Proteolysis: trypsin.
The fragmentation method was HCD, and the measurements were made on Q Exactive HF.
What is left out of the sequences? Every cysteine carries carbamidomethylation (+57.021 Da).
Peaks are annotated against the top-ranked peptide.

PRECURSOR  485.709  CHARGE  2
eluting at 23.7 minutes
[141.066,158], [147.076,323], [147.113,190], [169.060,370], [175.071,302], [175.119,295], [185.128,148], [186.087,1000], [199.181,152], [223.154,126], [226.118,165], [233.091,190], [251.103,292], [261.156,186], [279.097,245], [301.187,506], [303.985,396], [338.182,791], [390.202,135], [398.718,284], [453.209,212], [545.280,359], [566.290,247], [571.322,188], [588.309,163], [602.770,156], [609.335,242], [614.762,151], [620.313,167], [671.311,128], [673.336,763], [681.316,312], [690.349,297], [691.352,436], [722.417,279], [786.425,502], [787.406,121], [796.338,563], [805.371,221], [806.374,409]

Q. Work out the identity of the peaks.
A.
* 175.119 = y1
* 338.182 = y2
* 453.209 = y3
* 566.290 = y4
* 681.316 = y5
* 796.338 = y6
* 175.071 = b2
* 147.076 = a2

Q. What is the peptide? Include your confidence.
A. SSDDIDYR (very strong)